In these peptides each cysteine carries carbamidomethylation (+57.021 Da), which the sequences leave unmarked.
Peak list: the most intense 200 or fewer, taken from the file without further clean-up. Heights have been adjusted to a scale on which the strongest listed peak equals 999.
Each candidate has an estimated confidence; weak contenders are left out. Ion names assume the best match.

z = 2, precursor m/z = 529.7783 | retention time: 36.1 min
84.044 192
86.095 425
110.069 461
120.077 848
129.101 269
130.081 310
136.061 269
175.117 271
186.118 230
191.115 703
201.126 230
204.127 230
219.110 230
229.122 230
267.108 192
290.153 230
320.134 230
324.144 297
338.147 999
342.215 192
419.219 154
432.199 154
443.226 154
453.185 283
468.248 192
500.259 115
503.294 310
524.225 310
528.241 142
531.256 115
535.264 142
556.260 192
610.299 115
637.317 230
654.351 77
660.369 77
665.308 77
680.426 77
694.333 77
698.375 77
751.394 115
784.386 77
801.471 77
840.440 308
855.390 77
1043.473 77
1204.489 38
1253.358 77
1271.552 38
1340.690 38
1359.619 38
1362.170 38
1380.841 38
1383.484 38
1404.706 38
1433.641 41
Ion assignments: y(2) +GK at 204.127; y(4) +WL at 503.294; y(7) +AEH at 840.440; b(2) +AF at 219.110; b(3) +A at 290.153; b(5) +EH at 556.260; b(7) +WL at 855.390; y(1)-H2O at 129.101; y(1)-NH3 at 130.081; y(6)-H2O at 751.394; b(7)-H2O++ at 419.219; a(2) at 191.115; int AEH-H2O at 320.134; int AEH at 338.147; int EHW at 453.185; int AEHW at 524.225; imm. E-H2O at 84.044; imm. L/I at 86.095; imm. H at 110.069; imm. F at 120.077
Sequences that fit: {"AFAEHWLGK": "99%"}
Theoretical neutral mass: 1057.5345 Da
Intensity explained: 61%
Cleavages seen: 4 of 8
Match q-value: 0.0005
Observed mass: 1057.542 Da
Order taken from the database: A1-F2, E4-H5, W6-L7, G8-K9

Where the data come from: Peptides were produced with trypsin as the protease.